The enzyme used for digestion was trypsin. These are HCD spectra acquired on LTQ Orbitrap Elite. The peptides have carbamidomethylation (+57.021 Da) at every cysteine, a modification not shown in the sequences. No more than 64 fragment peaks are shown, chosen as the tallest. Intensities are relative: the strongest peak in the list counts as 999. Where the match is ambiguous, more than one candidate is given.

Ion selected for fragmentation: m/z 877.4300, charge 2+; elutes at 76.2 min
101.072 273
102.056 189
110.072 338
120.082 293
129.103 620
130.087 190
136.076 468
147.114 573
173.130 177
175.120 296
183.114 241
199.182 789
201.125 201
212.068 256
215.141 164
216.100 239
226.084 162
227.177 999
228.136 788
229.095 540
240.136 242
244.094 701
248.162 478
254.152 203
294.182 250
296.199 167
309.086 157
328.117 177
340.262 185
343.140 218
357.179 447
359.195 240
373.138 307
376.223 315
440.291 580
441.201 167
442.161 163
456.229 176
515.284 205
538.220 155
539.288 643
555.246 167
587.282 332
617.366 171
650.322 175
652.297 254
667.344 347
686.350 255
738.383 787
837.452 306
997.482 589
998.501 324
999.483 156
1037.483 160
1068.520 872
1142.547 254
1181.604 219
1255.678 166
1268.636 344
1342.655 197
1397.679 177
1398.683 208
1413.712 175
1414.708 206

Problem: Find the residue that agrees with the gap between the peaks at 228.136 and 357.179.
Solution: A residue mass of 129.043, that of glutamate (E), matches the observed gap of 129.043.

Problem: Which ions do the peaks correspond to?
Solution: y(1) +K 147.114, y(2) +T 248.162, y(3) +Q 376.223, y(4) +Y 539.288, y(5) +Q 667.344, y(6) +A 738.383, y(7) +V 837.452, y(8) +C 997.482, y(9) +A 1068.520, y(10) +L 1181.604, y(11) +S 1268.636, y(12) +E 1397.679, b(2) +IN 228.136, b(3) +E 357.179, y(1)-H2O 129.103, y(1)-NH3 130.087, y(3)-NH3 359.195, y(5)-NH3 650.322, b(5)-H2O 555.246, internal-NEE 373.138, imm Q 101.072, imm E 102.056, imm Y 136.076, y(12) iso1 1398.683

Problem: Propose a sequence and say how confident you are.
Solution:
1. INEESLACVAQYQTK (secure, 99%)

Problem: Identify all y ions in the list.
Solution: y1, y2, y3, y4, y5, y6, y7, y8, y9, y10, y11 and y12.